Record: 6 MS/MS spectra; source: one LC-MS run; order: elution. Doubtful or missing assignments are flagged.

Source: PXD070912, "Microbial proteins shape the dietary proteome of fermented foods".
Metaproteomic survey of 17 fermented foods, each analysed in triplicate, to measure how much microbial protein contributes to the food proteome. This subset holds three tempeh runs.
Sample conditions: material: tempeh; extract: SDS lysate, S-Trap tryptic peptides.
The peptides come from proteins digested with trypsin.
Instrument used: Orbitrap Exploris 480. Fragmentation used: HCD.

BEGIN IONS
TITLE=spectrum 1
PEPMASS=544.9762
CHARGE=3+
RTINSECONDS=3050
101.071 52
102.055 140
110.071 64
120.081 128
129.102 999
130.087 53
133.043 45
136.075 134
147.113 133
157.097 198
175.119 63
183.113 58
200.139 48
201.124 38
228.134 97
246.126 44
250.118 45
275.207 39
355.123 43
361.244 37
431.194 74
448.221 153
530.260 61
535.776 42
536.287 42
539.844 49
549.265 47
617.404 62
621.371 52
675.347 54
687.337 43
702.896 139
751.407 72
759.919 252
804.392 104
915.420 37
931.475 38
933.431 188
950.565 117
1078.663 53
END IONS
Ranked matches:
- INYYKGYLTQLKK with an M+1 precursor [99%]
Modified residues: none | Molecular formula: C78H122N18O20 | Intensity explained: 56% | Bond coverage: 8 of 12 | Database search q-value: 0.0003
Peaks accounted for: y1+ = 147.113 | y2+ = 275.207 | y5+ = 617.404 | y8+ = 950.565 | y9+ = 1078.663 | y10++ = 621.371 | y11++ = 702.896 | y12++ = 759.919 | b2+ = 228.134 | y1-H2O+ = 129.102 | y1-NH3+ = 130.087 | y12-NH3++ = 751.407 | a2+ = 200.139 | immonium Q = 101.071 | immonium Y = 136.075

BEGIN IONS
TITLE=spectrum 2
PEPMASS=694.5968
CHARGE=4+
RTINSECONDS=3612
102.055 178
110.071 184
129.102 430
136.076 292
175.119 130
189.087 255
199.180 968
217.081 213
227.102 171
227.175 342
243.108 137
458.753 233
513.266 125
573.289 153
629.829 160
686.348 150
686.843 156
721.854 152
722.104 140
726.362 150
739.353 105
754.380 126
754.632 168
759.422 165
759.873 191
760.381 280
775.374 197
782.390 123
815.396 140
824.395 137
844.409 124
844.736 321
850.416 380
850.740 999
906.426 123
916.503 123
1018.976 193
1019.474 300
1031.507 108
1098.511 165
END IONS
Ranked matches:
- LLPEKGTPEYEEMINN(+0.98)HEKAYLR [60%]
- LLPEKGTPEYEEMIN(+0.98)NHEKAYLR [30%]
The doubt is over which residue is modified.
Peaks accounted for (top candidate): y1+ = 175.119 | y7+ = 916.503 | y7++ = 458.753 | y9++ = 573.289 | y10++ = 629.829 | y12++ = 759.873 | y13++ = 824.395 | y16++ = 1018.976 | y21+++ = 850.416 | b2+ = 227.175 | y11-H2O++ = 686.348 | y11-NH3++ = 686.843 | y13-H2O++ = 815.396 | a2+ = 199.180 | internal-PE = 227.102 | internal-PEKGT = 513.266 | immonium E = 102.055 | immonium H = 110.071 | immonium Y = 136.076 | y12++ 13C = 760.381 | y16++ 13C = 1019.474

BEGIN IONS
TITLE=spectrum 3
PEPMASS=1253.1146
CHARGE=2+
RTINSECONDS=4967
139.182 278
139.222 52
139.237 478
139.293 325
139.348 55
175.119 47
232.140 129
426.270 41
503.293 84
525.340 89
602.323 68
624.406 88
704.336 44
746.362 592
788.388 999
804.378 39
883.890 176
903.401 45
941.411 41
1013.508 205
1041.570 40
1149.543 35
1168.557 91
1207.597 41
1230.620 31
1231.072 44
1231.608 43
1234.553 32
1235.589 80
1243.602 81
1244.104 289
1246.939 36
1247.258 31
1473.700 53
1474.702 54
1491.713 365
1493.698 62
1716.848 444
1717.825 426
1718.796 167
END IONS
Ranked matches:
- ALIQVVNC(+57.02)N(+0.98)GERVFDGELQEGR with an M+1 precursor [90%]
Modified residues: carbamidomethylation on C8 and deamidation on N9 | Molecular formula: C105H170N32O37S | Intensity explained: 59% | Bond coverage: 10 of 21
Peaks accounted for: y1+ = 175.119 | y2+ = 232.140 | y5+ = 602.323 | y7+ = 788.388 | y10+ = 1149.543 | y13+ = 1491.713 | y13++ = 746.362 | y15++ = 883.890 | b4+ = 426.270 | b5+ = 525.340 | b6+ = 624.406 | b9+ = 1013.508 | b15+ = 1716.848 | y13-H2O+ = 1473.700 | prec-H2O++ = 1243.602 | prec-NH3++ = 1244.104 | y13-H2O+ 13C = 1474.702

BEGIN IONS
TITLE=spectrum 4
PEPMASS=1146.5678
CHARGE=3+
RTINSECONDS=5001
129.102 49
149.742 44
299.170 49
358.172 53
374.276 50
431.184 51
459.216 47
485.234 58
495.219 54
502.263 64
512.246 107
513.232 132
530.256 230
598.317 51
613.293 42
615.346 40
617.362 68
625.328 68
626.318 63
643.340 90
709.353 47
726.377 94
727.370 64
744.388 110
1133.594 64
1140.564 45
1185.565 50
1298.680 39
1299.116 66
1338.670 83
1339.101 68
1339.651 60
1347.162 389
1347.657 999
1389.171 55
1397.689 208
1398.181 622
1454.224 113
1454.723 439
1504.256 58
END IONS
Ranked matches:
- ATGSNVITPGGLAAMAQSAAAYNADC(+57.02)KLDQDKVK with an M+1 precursor [25%]
- ATGSNVITPGGLAAMAQSAAAYN(+0.98)ADC(+57.02)KLDQDKVK [20%]
- ATGSNVITPGGLAAMAQ(+0.98)SAAAYNADC(+57.02)KLDQDKVK [5%]
Peaks accounted for (top candidate): y3+ = 374.276 | y5+ = 617.362 | y9+ = 1133.594 | y26++ = 1347.162 | y27++ = 1397.689 | y28++ = 1454.224 | b5+ = 431.184 | b6+ = 530.256 | b7+ = 643.340 | b8+ = 744.388 | y1-H2O+ = 129.102 | y27-NH3++ = 1389.171 | b6-H2O+ = 512.246 | b6-NH3+ = 513.232 | b7-H2O+ = 625.328 | b7-NH3+ = 626.318 | b8-H2O+ = 726.377 | b8-NH3+ = 727.370 | a6+ = 502.263 | a7+ = 615.346 | prec-NH3+++ = 1140.564 | internal-GGLA = 299.170 | internal-GSNV = 358.172 | y26++ 13C = 1347.657 | y27++ 13C = 1398.181 | y28++ 13C = 1454.723

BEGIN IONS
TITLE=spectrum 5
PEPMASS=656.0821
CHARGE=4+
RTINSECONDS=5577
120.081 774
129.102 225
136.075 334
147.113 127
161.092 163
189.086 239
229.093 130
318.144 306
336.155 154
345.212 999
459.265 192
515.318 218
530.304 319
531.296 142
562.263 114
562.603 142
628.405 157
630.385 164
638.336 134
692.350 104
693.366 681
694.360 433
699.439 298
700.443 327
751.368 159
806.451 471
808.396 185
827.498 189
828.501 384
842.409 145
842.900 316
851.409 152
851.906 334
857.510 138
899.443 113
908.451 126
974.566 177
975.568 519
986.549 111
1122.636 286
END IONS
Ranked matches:
- KN(+0.98)AMFVPHYNLNANSIIYALNGR [75%]
Peaks accounted for: y4+ = 459.265 | y5+ = 530.304 | y6+ = 693.366 | y7+ = 806.451 | b6+ = 692.350 | b13++ = 751.368 | b14++ = 808.396 | b15++ = 851.906 | b16++ = 908.451 | b15-H2O++ = 842.900 | b16-H2O++ = 899.443 | immonium F = 120.081 | immonium Y = 136.075

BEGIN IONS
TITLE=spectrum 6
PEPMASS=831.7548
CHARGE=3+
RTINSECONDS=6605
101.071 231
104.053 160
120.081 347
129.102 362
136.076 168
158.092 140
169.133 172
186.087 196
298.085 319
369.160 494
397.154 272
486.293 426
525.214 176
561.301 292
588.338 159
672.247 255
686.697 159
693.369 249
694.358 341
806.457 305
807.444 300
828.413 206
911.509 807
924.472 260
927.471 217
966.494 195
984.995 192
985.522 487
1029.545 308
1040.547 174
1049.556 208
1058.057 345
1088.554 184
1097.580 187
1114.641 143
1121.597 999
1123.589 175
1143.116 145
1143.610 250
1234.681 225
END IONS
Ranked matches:
- C(+39.99)GPVQM(+15.99)PYTLLLPSSKEGLTFR [40%]
Peaks accounted for: y10+ = 1121.597 | y10++ = 561.301 | y11+ = 1234.681 | y16++ = 911.509 | b3+ = 298.085 | b4+ = 397.154 | b5+ = 525.214 | b6+ = 672.247 | y1-NH3+ = 158.092 | y18-NH3++ = 1040.547 | a4+ = 369.160 | internal-PYTLL = 588.338 | immonium Q = 101.071 | immonium M = 104.053 | immonium F = 120.081 | immonium Y = 136.076